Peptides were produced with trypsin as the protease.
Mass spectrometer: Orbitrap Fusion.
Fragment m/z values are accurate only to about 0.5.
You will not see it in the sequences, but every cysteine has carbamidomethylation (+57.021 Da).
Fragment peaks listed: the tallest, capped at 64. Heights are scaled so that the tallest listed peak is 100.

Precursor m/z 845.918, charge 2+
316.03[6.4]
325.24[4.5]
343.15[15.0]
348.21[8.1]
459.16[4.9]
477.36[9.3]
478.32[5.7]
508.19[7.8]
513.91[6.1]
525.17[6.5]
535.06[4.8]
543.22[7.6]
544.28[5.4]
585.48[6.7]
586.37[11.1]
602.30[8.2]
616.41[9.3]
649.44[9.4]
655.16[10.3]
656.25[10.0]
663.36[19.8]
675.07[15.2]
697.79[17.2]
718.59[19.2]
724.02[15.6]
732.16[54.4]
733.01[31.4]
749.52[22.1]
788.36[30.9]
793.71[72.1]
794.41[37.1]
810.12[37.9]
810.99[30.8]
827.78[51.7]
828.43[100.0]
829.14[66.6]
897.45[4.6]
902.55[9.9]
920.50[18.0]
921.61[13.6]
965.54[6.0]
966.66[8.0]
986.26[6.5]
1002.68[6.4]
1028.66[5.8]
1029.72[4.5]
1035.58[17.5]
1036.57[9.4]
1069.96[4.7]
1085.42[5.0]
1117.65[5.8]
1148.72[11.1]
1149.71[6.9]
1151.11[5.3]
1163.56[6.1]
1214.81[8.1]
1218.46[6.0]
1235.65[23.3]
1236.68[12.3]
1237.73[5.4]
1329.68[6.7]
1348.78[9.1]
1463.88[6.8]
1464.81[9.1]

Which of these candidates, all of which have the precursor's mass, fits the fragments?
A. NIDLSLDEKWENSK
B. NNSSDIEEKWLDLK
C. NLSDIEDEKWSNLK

Candidate A.

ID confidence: near certain
Ions assigned: y12^2 (732.16), y10 (1235.65), y5 (663.36), y7 (920.50), y8 (1035.58), y11^2 (675.07), b3 (343.15), y7+i (921.61), y10+i (1236.68), y9 (1148.72), y7-H2O (902.55), y8+i (1036.57), y4 (477.36), y11 (1348.78), y3 (348.21), b5 (543.22), y9+i (1149.71), y12 (1463.88), b5-H2O (525.17), b9 (1028.66), b9+i (1029.72), b3-H2O (325.24)